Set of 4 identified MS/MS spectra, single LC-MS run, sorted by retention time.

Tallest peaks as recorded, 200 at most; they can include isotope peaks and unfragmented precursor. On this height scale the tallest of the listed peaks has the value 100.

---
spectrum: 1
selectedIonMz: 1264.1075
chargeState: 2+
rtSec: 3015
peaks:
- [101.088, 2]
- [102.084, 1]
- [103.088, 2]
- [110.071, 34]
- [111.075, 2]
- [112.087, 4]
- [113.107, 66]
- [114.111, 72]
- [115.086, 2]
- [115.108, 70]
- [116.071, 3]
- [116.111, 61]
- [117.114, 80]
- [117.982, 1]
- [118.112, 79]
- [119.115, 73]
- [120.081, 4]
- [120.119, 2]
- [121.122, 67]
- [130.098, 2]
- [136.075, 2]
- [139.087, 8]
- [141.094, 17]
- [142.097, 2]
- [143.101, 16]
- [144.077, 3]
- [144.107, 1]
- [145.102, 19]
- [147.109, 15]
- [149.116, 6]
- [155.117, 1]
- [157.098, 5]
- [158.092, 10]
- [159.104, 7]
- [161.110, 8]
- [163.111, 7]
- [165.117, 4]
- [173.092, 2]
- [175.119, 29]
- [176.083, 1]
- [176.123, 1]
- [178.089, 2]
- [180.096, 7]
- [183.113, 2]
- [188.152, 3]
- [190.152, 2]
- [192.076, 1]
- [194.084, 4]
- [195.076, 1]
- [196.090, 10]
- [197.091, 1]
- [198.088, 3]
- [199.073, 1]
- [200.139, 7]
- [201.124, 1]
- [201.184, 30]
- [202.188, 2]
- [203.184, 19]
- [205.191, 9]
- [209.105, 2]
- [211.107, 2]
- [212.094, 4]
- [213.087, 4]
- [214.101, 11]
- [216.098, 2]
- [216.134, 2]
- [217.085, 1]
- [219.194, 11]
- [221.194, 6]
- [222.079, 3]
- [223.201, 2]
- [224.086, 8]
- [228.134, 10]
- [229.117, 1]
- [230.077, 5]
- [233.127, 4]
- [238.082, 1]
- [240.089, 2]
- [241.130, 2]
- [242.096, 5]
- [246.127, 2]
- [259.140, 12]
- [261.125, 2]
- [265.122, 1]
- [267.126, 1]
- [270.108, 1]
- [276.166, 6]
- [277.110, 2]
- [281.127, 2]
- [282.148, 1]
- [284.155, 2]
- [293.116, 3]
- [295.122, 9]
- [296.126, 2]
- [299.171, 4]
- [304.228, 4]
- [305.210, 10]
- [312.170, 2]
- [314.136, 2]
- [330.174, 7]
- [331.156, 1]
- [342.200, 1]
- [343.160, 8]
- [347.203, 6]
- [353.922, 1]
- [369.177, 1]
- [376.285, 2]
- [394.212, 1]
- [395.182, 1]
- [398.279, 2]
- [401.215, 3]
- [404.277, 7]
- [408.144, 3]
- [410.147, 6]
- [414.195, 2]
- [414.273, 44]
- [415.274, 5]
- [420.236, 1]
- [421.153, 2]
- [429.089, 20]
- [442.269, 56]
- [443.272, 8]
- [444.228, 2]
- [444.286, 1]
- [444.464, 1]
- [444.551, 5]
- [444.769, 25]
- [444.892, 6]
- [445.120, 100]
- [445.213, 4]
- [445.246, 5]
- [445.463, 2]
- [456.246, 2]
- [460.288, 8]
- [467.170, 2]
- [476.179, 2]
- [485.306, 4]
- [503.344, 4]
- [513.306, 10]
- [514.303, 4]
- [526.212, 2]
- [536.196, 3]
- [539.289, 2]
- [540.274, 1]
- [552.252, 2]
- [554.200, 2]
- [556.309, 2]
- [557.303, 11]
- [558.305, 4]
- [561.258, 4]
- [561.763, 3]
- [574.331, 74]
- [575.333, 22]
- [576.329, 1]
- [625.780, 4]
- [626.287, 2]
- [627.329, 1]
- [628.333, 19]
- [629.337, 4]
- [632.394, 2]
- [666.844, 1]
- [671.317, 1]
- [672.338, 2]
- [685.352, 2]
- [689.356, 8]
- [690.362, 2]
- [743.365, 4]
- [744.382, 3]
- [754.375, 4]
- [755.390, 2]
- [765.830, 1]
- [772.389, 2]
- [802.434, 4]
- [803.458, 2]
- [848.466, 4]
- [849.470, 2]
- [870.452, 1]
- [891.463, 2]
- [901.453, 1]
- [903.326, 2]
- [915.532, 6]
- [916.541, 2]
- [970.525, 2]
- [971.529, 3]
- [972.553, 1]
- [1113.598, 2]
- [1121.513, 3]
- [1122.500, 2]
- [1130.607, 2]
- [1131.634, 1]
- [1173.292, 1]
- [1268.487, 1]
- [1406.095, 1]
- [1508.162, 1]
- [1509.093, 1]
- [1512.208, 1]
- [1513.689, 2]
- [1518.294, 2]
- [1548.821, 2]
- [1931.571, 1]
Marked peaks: 175.119 is y1; 276.166 is y2; 347.203 is y3; 460.288 is y4; 574.331 is y5; 689.356 is y6; 802.434 is y7; 915.532 is y8; 1130.607 is y10; 442.269 is b1; 513.306 is b2; 628.333 is b3; 685.352 is b4; 772.389 is b5; 1121.513 is b8; 158.092 is y1-NH3; 259.140 is y2-NH3; 330.174 is y3-NH3; 556.309 is y5-H2O; 557.303 is y5-NH3; 672.338 is y6-NH3; 1113.598 is y10-NH3; 754.375 is b5-H2O; 901.453 is b6-H2O; 414.273 is a1; 485.306 is a2; 744.382 is a5; 299.171 is internal-NLA; 342.200 is internal-ILD; 343.160 is internal-LDN; 414.195 is internal-DNLA; 456.246 is internal-ILDN; 110.071 is immonium H; 112.087 is immonium R-NH3; 305.210 is tag ion; 113.107 is reporter ion; 114.111 is reporter ion; 115.108 is reporter ion; 116.111 is reporter ion; 117.114 is reporter ion; 118.112 is reporter ion; 119.115 is reporter ion; 120.119 is reporter ion; 121.122 is reporter ion; 111.075 is immonium H+i; 176.123 is y1+i; 415.274 is a1+i; 443.272 is b1+i; 514.303 is b2+i; 558.305 is y5-NH3+i; 575.333 is y5+i; 576.329 is y5+2i; 629.337 is b3+i; 690.362 is y6+i; 755.390 is b5-H2O+i; 916.541 is y8+i; 1122.500 is b8+i
Assignment: [iTRAQ8plex]-HADGSFSDEM[Oxidation]NTILDNLATR
Confidence in the match: 0.99

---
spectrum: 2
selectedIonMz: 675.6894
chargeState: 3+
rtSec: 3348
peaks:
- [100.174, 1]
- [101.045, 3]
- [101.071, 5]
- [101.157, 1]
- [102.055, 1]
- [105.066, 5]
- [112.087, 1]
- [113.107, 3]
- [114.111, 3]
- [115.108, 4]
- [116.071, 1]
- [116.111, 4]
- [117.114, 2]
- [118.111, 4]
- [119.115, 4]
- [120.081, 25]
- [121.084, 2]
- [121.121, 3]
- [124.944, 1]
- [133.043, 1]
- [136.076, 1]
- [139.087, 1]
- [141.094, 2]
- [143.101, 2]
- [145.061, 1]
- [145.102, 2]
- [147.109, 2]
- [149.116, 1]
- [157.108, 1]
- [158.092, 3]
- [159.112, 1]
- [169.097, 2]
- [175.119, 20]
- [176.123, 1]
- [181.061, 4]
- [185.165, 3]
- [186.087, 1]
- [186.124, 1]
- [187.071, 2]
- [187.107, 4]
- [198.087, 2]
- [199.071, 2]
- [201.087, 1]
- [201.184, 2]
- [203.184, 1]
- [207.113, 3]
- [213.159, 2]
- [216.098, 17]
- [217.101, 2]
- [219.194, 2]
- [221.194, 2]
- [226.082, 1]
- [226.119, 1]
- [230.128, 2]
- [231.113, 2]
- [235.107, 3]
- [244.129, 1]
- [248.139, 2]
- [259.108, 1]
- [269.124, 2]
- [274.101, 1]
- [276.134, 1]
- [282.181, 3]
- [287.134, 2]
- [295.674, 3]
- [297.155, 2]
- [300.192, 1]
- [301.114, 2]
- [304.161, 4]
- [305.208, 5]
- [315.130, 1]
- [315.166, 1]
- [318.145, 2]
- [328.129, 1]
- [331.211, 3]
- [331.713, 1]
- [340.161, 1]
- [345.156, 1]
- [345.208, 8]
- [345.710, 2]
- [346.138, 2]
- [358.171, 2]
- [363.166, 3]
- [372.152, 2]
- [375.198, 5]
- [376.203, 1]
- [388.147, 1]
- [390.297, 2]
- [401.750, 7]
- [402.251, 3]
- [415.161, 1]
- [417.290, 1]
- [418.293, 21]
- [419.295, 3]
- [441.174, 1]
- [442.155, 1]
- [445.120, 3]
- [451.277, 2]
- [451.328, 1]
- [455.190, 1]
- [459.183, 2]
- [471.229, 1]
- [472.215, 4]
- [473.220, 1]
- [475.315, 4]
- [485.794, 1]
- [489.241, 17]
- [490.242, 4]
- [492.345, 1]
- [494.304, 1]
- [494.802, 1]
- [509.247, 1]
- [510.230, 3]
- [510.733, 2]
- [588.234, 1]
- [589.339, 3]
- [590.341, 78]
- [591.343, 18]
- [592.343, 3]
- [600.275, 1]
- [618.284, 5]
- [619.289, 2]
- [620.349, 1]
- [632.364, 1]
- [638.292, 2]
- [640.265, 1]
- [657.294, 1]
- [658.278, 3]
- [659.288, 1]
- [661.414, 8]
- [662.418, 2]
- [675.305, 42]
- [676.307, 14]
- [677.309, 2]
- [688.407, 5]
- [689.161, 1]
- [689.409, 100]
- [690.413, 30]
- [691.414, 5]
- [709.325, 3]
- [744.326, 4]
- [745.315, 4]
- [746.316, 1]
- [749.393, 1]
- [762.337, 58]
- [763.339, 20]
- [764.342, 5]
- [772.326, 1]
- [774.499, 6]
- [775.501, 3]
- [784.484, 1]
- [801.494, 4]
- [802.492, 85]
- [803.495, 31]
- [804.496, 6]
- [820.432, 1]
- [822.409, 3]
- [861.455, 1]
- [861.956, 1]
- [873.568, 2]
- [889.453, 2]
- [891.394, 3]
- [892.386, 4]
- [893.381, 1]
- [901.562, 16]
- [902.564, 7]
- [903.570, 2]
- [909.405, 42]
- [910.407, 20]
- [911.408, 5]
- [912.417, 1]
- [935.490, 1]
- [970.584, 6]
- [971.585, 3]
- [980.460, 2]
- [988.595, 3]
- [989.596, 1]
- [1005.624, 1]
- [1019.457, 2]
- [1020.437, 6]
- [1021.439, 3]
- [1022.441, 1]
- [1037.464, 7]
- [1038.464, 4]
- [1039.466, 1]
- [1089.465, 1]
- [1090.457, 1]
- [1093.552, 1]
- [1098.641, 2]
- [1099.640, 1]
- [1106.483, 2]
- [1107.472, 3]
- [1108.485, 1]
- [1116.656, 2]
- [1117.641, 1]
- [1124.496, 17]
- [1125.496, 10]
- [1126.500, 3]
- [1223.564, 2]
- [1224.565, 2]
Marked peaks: 175.119 is y1; 304.161 is y2; 375.198 is y3; 489.241 is y4; 618.284 is y5; 762.337 is y7; 909.405 is y8; 1037.464 is y9; 1124.496 is y10; 1223.564 is y11; 418.293 is b1; 475.315 is b2; 590.341 is b3; 689.409 is b4; 802.492 is b5; 901.562 is b6; 988.595 is b7; 1116.656 is b8; 157.108 is y1-H2O; 158.092 is y1-NH3; 287.134 is y2-NH3; 358.171 is y3-NH3; 471.229 is y4-H2O; 472.215 is y4-NH3; 600.275 is y5-H2O; 657.294 is y6-H2O; 658.278 is y6-NH3; 744.326 is y7-H2O; 745.315 is y7-NH3; 891.394 is y8-H2O; 892.386 is y8-NH3; 1019.457 is y9-H2O; 1020.437 is y9-NH3; 510.230 is y9-H2O(2+); 1106.483 is y10-H2O; 1107.472 is y10-NH3; 784.484 is b5-H2O; 970.584 is b7-H2O; 1098.641 is b8-H2O; 390.297 is a1; 661.414 is a4; 774.499 is a5; 873.568 is a6; 145.061 is internal-SG; 159.112 is internal-VS-CO; 169.097 is internal-VS-H2O; 185.165 is internal-VL-CO; 186.087 is internal-NA; 187.071 is internal-GE; 187.107 is internal-VS; 198.087 is internal-SQ-H2O; 201.087 is internal-AE; 207.113 is internal-FS-CO; 213.159 is internal-VL; 216.098 is internal-SQ; 217.101 is internal-FS-H2O; 235.107 is internal-FS; 248.139 is internal-QF-CO; 274.101 is internal-SGE; 276.134 is internal-QF; 282.181 is internal-LVS-H2O; 297.155 is internal-VSQ-H2O; 300.192 is internal-LVS; 301.114 is internal-GEN; 315.130 is internal-ENA; 315.166 is internal-VSQ; 345.156 is internal-SQF-H2O; 363.166 is internal-SQF; 372.152 is internal-GENA; 388.147 is internal-SGEN; 101.071 is immonium Q; 102.055 is immonium E; 112.087 is immonium R-NH3; 305.208 is tag ion; 113.107 is reporter ion; 114.111 is reporter ion; 115.108 is reporter ion; 116.111 is reporter ion; 117.114 is reporter ion; 118.111 is reporter ion; 119.115 is reporter ion; 121.121 is reporter ion; 176.123 is y1+i; 376.203 is y3+i; 419.295 is b1+i; 473.220 is y4-NH3+i; 490.242 is y4+i; 510.733 is y9-H2O(2+)+i; 591.343 is b3+i; 592.343 is b3+2i; 619.289 is y5+i; 659.288 is y6-NH3+i; 662.418 is a4+i; 690.413 is b4+i; 691.414 is b4+2i; 746.316 is y7-NH3+i; 763.339 is y7+i; 764.342 is y7+2i; 775.501 is a5+i; 803.495 is b5+i; 804.496 is b5+2i; 893.381 is y8-NH3+i; 902.564 is b6+i; 903.570 is b6+2i; 910.407 is y8+i; 911.408 is y8+2i; 912.417 is y8+3i; 971.585 is b7-H2O+i; 989.596 is b7+i; 1021.439 is y9-NH3+i; 1022.441 is y9-NH3+2i; 1038.464 is y9+i; 1039.466 is y9+2i; 1099.640 is b8-H2O+i; 1108.485 is y10-NH3+i; 1117.641 is b8+i; 1125.496 is y10+i; 1126.500 is y10+2i; 1224.565 is y11+i
Assignment: [iTRAQ8plex]-IGDVLVSQFSGENAER
Confidence in the match: 0.99
Probably mixed in: [iTRAQ8plex]-TVDEAC[Carbamidomethyl]LLLAEYNGR (3+), giving 509.247 is y4; 620.349 is b3; 638.292 is y5; 709.325 is y6; 749.393 is b4; 820.432 is b5; 822.409 is y7; 935.490 is y8; 980.460 is b6; 1093.552 is b7

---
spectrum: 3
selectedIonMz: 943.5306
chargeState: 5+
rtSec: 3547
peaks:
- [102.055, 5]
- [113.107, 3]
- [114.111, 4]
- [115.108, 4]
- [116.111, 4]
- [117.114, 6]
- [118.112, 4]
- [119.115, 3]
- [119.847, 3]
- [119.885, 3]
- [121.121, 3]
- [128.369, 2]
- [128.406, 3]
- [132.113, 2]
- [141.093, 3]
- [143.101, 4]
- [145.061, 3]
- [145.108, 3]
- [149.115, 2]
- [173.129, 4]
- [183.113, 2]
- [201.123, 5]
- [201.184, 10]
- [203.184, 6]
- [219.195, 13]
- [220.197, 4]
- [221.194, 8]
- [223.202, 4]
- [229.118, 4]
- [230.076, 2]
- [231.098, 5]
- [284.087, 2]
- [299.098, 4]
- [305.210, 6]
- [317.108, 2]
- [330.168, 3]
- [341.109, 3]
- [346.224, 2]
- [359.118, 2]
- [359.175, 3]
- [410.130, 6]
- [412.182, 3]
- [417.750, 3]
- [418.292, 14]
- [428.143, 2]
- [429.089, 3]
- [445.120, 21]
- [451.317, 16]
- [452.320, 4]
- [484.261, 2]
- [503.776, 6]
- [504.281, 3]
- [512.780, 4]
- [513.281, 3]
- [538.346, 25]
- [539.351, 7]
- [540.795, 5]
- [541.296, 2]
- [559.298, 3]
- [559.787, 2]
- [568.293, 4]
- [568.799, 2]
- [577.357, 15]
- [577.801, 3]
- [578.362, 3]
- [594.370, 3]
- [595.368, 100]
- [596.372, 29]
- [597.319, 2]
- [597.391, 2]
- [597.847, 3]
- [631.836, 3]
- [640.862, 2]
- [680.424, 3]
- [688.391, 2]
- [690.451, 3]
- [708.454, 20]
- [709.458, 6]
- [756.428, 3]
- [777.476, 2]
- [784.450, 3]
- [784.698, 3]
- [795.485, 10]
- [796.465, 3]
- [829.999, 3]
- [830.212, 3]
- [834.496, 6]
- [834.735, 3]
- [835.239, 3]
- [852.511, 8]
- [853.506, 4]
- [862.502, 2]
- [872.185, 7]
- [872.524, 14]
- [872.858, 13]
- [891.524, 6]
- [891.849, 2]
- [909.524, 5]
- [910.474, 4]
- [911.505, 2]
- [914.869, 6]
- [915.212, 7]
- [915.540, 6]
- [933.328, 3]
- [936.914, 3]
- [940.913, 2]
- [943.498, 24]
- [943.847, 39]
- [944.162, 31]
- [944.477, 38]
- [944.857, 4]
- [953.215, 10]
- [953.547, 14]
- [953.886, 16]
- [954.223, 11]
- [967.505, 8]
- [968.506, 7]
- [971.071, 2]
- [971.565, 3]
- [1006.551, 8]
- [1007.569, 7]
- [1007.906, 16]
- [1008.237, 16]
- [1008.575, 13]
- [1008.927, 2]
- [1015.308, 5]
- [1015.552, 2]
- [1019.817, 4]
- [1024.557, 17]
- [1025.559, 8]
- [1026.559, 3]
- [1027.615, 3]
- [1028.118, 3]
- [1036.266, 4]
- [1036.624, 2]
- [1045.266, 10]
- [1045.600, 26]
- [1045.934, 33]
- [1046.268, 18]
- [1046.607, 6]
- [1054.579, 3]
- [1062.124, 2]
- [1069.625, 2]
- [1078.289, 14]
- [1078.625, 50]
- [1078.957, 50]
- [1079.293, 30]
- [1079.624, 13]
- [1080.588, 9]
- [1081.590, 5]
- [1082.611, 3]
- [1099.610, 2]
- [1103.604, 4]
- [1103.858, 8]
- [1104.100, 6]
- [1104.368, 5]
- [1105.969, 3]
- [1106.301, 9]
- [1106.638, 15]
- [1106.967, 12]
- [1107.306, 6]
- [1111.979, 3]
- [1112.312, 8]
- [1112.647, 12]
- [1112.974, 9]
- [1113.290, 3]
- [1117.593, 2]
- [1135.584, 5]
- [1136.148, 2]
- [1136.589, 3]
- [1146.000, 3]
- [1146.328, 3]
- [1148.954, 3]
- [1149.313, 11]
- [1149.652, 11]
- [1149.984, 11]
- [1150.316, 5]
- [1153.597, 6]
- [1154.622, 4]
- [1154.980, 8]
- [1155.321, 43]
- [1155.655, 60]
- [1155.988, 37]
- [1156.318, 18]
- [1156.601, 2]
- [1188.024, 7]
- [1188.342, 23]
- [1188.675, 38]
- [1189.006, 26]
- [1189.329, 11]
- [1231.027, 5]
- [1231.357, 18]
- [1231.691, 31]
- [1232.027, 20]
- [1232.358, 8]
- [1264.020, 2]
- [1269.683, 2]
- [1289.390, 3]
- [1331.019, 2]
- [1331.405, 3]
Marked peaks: 451.317 is y1; 538.346 is y2; 595.368 is y3; 708.454 is y4; 795.485 is y5; 852.511 is y6; 909.524 is y7; 418.292 is b1; 680.424 is b3; 910.474 is b5; 967.505 is b6; 1080.588 is b7; 872.185 is b15(3+); 914.869 is b17(3+); 953.215 is b18(3+); 1007.569 is b19(3+); 1045.266 is b20(3+); 1078.289 is b21(3+); 1111.979 is b22(3+); 1154.980 is b23(3+); 1188.024 is b24(3+); 1231.027 is b25(3+); 577.357 is y3-H2O; 690.451 is y4-H2O; 346.224 is y4-NH3(2+); 777.476 is y5-H2O; 834.496 is y6-H2O; 417.750 is y6-H2O(2+); 891.524 is y7-H2O; 1006.551 is y8-NH3; 503.776 is y8-NH3(2+); 1135.584 is y9-NH3; 568.293 is y9-NH3(2+); 1082.611 is b14-H2O(2+); 145.061 is internal-GS; 173.129 is internal-IS-CO; 183.113 is internal-IS-H2O; 201.123 is internal-IS; 229.118 is internal-EV; 231.098 is internal-TE; 330.168 is internal-VTE; 102.055 is immonium E; 305.210 is tag ion; 113.107 is reporter ion; 114.111 is reporter ion; 115.108 is reporter ion; 116.111 is reporter ion; 117.114 is reporter ion; 118.112 is reporter ion; 119.115 is reporter ion; 121.121 is reporter ion; 452.320 is y1+i; 504.281 is y8-NH3(2+)+i; 539.351 is y2+i; 568.799 is y9-NH3(2+)+i; 578.362 is y3-H2O+i; 596.372 is y3+i; 709.458 is y4+i; 853.506 is y6+i; 872.524 is b15(3+)+i; 872.858 is b15(3+)+2i; 915.212 is b17(3+)+i; 915.540 is b17(3+)+2i; 953.547 is b18(3+)+i; 953.886 is b18(3+)+2i; 954.223 is b18(3+)+3i; 968.506 is b6+i; 1007.906 is b19(3+)+i; 1008.237 is b19(3+)+2i; 1008.575 is b19(3+)+3i; 1045.600 is b20(3+)+i; 1045.934 is b20(3+)+2i; 1046.268 is b20(3+)+3i; 1078.625 is b21(3+)+i; 1078.957 is b21(3+)+2i; 1079.293 is b21(3+)+3i; 1081.590 is b7+i; 1112.312 is b22(3+)+i; 1112.647 is b22(3+)+2i; 1112.974 is b22(3+)+3i; 1136.589 is y9-NH3+i; 1188.342 is b24(3+)+i; 1188.675 is b24(3+)+2i; 1189.006 is b24(3+)+3i; 1231.357 is b25(3+)+i; 1231.691 is b25(3+)+2i; 1232.027 is b25(3+)+3i
Assignment: [iTRAQ8plex]-IYVDDGLISLQVK[iTRAQ8plex]EK[iTRAQ8plex]GADYLVTEVENGGSLGSK[iTRAQ8plex]
Confidence in the match: 0.99

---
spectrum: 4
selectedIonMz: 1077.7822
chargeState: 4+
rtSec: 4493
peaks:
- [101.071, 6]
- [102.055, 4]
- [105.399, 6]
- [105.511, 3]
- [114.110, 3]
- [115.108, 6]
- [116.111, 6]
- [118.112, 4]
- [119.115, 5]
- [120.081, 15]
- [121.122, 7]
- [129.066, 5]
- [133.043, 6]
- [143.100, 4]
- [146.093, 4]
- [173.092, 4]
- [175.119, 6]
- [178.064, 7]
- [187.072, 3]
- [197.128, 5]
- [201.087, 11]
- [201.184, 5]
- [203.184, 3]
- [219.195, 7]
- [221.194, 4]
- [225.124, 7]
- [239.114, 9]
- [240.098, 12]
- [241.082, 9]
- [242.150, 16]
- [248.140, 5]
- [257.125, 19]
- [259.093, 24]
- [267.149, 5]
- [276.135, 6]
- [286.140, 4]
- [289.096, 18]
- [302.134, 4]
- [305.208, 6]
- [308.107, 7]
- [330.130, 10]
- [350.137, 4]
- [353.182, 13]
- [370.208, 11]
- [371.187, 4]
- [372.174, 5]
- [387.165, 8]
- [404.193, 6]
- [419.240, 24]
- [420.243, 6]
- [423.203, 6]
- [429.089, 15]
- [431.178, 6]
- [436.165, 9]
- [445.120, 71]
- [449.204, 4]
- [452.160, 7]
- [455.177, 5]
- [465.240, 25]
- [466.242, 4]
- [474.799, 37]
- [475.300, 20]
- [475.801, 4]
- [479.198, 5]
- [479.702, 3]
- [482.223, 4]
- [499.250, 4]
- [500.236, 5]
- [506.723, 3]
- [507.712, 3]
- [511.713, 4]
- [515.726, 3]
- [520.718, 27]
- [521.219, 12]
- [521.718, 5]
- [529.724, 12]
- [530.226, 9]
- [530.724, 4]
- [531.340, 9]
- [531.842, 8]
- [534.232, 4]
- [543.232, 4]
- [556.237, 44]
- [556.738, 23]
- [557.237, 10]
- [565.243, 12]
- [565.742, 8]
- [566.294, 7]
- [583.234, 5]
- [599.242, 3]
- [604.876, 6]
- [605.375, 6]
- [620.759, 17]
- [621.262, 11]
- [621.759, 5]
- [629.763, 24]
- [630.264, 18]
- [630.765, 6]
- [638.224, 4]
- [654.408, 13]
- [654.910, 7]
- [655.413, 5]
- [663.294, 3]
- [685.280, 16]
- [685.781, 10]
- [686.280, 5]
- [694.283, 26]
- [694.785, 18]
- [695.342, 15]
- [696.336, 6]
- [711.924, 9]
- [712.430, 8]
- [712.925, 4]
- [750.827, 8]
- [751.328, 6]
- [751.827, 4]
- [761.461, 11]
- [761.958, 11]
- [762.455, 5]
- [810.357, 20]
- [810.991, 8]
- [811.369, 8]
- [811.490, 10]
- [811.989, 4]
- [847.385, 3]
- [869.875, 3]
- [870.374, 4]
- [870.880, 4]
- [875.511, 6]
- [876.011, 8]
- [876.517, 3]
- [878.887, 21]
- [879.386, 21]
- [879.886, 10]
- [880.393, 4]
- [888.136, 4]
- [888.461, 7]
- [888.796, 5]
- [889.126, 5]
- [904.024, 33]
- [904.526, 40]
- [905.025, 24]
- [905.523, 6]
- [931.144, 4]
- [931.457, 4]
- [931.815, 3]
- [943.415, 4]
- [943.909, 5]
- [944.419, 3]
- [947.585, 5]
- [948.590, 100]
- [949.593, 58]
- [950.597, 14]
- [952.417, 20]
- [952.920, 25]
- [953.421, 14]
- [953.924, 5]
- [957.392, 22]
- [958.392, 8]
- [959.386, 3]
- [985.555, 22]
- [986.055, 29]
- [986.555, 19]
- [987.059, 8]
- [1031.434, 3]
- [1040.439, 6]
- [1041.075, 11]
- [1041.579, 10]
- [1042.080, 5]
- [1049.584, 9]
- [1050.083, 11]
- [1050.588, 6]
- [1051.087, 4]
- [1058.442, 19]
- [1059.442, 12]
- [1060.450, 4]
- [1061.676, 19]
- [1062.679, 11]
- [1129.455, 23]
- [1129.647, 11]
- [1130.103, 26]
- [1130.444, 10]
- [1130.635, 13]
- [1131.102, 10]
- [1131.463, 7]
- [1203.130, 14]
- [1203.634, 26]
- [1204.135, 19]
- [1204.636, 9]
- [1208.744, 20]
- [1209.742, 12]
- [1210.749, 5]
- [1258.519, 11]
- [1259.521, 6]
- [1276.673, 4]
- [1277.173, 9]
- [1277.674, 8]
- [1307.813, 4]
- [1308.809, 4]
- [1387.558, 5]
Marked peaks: 175.119 is y1; 419.240 is y3; 948.590 is y5; 474.799 is y5(2+); 1061.676 is y6; 531.340 is y6(2+); 1208.744 is y7; 604.876 is y7(2+); 1307.813 is y8; 654.408 is y8(2+); 711.924 is y9(2+); 761.461 is y10(2+); 810.991 is y11(2+); 875.511 is y12(2+); 904.024 is y13(2+); 985.555 is y14(2+); 1049.584 is y15(2+); 1203.130 is y17(2+); 1276.673 is y18(2+); 465.240 is b1; 566.294 is b2; 695.342 is b3; 810.357 is b4; 957.392 is b5; 1058.442 is b6; 1258.519 is b8; 1387.558 is b9; 1041.075 is y15-NH3(2+); 1040.439 is b6-H2O; 286.140 is internal-GEV; 302.134 is internal-TAE; 330.130 is internal-AEE; 350.137 is internal-YGE; 353.182 is internal-ELQ-H2O; 370.208 is internal-LQQ; 371.187 is internal-ELQ; 372.174 is internal-EEL; 404.193 is internal-QQF; 423.203 is internal-QFF; 431.178 is internal-TAEE; 436.165 is internal-FC[Carbamidomethyl]Q; 449.204 is internal-YGEV; 452.160 is internal-C[Carbamidomethyl]QY; 455.177 is internal-FFC[Carbamidomethyl]; 499.250 is internal-ELQQ; 500.236 is internal-EELQ; 583.234 is internal-QFFC[Carbamidomethyl]; 101.071 is immonium Q; 102.055 is immonium E; 133.043 is immonium C(cam); 305.208 is tag ion; 114.110 is reporter ion; 115.108 is reporter ion; 116.111 is reporter ion; 118.112 is reporter ion; 119.115 is reporter ion; 121.122 is reporter ion; 420.243 is y3+i; 466.242 is b1+i; 475.300 is y5(2+)+i; 475.801 is y5(2+)+2i; 531.842 is y6(2+)+i; 605.375 is y7(2+)+i; 654.910 is y8(2+)+i; 655.413 is y8(2+)+2i; 696.336 is b3+i; 712.430 is y9(2+)+i; 712.925 is y9(2+)+2i; 761.958 is y10(2+)+i; 762.455 is y10(2+)+2i; 811.369 is b4+i; 811.490 is y11(2+)+i; 811.989 is y11(2+)+2i; 876.011 is y12(2+)+i; 876.517 is y12(2+)+2i; 904.526 is y13(2+)+i; 905.025 is y13(2+)+2i; 905.523 is y13(2+)+3i; 949.593 is y5+i; 950.597 is y5+2i; 958.392 is b5+i; 959.386 is b5+2i; 986.055 is y14(2+)+i; 986.555 is y14(2+)+2i; 987.059 is y14(2+)+3i; 1041.579 is y15-NH3(2+)+i; 1042.080 is y15-NH3(2+)+2i; 1050.083 is y15(2+)+i; 1050.588 is y15(2+)+2i; 1051.087 is y15(2+)+3i; 1059.442 is b6+i; 1060.450 is b6+2i; 1062.679 is y6+i; 1203.634 is y17(2+)+i; 1204.135 is y17(2+)+2i; 1204.636 is y17(2+)+3i; 1209.742 is y7+i; 1210.749 is y7+2i; 1259.521 is b8+i; 1277.173 is y18(2+)+i; 1277.674 is y18(2+)+2i; 1308.809 is y8+i
Assignment: [iTRAQ8plex]-C[Carbamidomethyl]TEDM[Oxidation]TAEELQQFFC[Carbamidomethyl]QYGEVVDVFIPK[iTRAQ8plex]PFR
Confidence in the match: 0.99

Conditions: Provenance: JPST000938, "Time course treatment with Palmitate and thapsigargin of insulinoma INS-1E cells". Species sampled: Rattus rattus. Sample details: material: INS-1E insulinoma cells; strain: INS-1E. The protease used was trypsin. Peptides were fragmented with HCD and the spectra were recorded on LTQ Orbitrap Velos.